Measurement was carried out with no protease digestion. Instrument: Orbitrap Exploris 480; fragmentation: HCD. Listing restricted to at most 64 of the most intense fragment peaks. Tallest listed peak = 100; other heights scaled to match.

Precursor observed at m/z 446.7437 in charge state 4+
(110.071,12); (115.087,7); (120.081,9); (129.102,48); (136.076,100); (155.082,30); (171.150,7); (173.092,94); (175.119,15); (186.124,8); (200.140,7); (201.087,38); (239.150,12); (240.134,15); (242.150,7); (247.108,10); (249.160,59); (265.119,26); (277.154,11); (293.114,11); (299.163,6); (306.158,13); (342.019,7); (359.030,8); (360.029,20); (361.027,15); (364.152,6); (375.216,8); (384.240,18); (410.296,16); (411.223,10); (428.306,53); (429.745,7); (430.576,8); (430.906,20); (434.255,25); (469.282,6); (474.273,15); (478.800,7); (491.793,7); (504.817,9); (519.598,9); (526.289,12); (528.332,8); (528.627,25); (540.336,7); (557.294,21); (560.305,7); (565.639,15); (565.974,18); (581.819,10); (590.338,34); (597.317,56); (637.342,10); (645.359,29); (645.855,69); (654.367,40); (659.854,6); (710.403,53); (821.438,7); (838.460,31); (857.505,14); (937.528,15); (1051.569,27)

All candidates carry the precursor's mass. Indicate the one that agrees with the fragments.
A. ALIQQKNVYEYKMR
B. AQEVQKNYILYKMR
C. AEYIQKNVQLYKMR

C: AEYIQKNVQLYKMR.

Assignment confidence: 0.99
Interpreted peaks:
m/z 175.119: y1
m/z 306.158: y2
m/z 434.255: y3
m/z 597.317: y4
m/z 299.163: y4++
m/z 710.403: y5
m/z 838.460: y6
m/z 937.528: y7
m/z 1051.569: y8
m/z 526.289: y8++
m/z 590.338: y9++
m/z 654.367: y10++
m/z 474.273: y11+++
m/z 528.627: y12+++
m/z 201.087: b2
m/z 364.152: b3
m/z 821.438: y6-NH3
m/z 411.223: y6-NH3++
m/z 581.819: y9-NH3++
m/z 645.855: y10-NH3++
m/z 173.092: a2
m/z 242.150: IQ internal
m/z 249.160: YI-CO internal
m/z 265.119: EY-CO internal
m/z 277.154: YI internal
m/z 293.114: EY internal
m/z 136.076: Imm-Y